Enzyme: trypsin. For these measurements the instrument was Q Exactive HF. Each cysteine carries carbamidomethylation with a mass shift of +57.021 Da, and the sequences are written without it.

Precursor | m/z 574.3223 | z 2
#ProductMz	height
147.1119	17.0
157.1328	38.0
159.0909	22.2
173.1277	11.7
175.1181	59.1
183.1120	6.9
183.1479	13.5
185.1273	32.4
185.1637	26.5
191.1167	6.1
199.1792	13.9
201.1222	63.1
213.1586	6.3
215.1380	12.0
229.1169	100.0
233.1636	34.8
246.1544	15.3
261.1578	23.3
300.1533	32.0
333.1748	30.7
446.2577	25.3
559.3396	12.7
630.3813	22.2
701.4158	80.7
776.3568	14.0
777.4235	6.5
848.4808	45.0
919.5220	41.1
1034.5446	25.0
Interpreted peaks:
* 147.1119 = y1 +K
* 333.1748 = y3 +GE
* 446.2577 = y4 +I
* 559.3396 = y5 +I
* 630.3813 = y6 +A
* 701.4158 = y7 +A
* 848.4808 = y8 +F
* 919.5220 = y9 +A
* 1034.5446 = y10 +D
* 229.1169 = b2 +LD
* 300.1533 = b3 +A
* 201.1222 = a2
* 157.1328 = int AI-CO
* 185.1273 = int AI
Best candidate: LDAFAAIIGEK, 0.99
Mass error: +1.4 ppm | Share of listed intensity explained: 68% | Cleavages seen: 9 of 10 | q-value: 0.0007 | Precursor neutral mass: 1146.630 Da